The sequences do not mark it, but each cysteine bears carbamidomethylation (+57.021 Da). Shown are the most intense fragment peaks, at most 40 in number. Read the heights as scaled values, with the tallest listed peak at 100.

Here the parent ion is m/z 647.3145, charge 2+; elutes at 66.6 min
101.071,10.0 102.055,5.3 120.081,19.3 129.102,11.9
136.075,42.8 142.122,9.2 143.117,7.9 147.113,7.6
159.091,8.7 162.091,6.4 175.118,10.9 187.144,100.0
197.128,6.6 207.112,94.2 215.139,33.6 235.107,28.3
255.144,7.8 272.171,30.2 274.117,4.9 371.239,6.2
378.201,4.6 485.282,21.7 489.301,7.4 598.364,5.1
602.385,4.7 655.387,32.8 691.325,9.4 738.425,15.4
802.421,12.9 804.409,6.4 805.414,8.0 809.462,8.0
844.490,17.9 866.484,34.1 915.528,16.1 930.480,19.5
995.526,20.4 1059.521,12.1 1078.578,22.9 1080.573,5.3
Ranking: {"SFEGAM[Oxidation]GINVPR": "very strong"}
Calculated monoisotopic mass: 1292.6183 Da; Error: -3.0 ppm; Explained intensity: 53%; Bond coverage: 9 of 11; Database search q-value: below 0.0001; Protein match: UTP--glucose-1-phosphate uridylyltransferase (MEDL_63916, A0A8S3VF90); Protein's organism: Mytilus edulis; Observed mass: 1292.614 Da
Annotated peaks:
102.055,immonium E
120.081,immonium F
175.118,y(1)
197.128,int VP
207.112,a(2)
235.107,b(2)
255.144,y(2)-NH3
272.171,y(2)
371.239,y(3)
485.282,y(4)
598.364,y(5)
655.387,y(6)
738.425,y(7)-CH4SO
802.421,y(7)
809.462,y(8)-CH4SO
866.484,y(9)-CH4SO
930.480,y(9)
995.526,y(10)-CH4SO
1059.521,y(10)
Probably co-isolated: TIYAGNAIQTLK (2+), giving y(1) 147.113, b(2) 215.139, b(3) 378.201, y(4) 489.301, y(5) 602.385, y(8) 844.490, y(9) 915.528, y(10) 1078.578

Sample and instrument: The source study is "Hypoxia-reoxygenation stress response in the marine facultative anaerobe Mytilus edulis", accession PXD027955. This sample is of Mytilus edulis origin. Sample details: material: digestive gland mitochondria; extract: phosphoprotein enrichment; treatment: normoxic control. For digestion, trypsin was used. The mass spectrometer used for acquisition was Q Exactive.